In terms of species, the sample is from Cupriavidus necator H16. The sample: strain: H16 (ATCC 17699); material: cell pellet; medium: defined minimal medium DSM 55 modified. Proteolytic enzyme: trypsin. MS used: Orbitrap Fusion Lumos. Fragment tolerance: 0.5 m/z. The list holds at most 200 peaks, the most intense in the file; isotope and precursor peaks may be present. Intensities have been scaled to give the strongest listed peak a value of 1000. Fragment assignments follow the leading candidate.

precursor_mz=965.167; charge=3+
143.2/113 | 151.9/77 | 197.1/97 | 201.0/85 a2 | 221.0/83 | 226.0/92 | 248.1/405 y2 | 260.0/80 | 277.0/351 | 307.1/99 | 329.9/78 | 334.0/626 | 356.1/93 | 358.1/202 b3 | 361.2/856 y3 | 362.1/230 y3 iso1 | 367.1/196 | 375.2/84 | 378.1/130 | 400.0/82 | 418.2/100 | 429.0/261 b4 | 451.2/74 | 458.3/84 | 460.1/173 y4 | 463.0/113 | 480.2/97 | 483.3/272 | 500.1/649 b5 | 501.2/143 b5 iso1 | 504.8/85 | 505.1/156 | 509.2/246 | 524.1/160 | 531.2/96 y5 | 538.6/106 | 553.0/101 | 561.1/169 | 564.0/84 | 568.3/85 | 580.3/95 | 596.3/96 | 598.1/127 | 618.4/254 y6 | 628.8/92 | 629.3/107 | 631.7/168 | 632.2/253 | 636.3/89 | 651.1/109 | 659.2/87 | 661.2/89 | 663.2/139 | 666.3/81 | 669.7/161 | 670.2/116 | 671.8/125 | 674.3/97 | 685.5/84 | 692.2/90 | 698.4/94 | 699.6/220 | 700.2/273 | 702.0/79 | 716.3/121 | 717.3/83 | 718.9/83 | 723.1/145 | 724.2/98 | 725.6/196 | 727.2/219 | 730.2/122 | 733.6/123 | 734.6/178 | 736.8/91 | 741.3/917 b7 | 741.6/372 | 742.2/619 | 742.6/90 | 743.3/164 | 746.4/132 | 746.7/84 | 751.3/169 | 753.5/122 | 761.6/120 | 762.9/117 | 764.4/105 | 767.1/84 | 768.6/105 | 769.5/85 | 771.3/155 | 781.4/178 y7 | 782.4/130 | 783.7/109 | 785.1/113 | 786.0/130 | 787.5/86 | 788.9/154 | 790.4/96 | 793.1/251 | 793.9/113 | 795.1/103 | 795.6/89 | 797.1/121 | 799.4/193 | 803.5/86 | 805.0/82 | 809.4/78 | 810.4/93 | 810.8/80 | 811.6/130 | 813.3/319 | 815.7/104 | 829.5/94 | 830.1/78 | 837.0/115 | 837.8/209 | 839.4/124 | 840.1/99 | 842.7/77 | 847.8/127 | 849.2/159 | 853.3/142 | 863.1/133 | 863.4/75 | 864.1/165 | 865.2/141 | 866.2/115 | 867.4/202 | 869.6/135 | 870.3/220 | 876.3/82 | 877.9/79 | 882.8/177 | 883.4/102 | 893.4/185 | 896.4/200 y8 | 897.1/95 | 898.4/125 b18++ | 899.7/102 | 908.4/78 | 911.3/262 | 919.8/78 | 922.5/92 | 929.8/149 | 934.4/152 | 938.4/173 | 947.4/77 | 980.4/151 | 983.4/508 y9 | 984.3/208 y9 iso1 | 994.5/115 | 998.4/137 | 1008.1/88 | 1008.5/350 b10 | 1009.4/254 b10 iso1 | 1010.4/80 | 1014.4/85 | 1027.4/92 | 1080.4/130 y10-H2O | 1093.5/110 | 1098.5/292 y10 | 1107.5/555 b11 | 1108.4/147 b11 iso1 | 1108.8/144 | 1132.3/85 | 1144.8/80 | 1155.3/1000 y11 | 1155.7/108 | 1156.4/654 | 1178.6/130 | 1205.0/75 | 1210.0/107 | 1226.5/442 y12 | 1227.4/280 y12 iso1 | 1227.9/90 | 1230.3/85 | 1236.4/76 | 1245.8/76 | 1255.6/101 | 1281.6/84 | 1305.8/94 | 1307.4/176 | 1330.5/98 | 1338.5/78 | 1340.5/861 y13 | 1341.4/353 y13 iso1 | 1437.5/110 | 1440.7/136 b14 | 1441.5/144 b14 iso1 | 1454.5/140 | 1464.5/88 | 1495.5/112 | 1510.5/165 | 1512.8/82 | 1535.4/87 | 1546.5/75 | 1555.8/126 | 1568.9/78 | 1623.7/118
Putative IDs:
* DLEAAKIPVAVFEGINAGDSDYSAVITK | 99%
Modified residues: none
Formula: C129H205N31O44
Theoretical neutral mass: 2892.4757 Da
Explained intensity: 32%
Cleavages seen: 19 of 27
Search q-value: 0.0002
Species: Cupriavidus necator
Observed mass: 2892.479 Da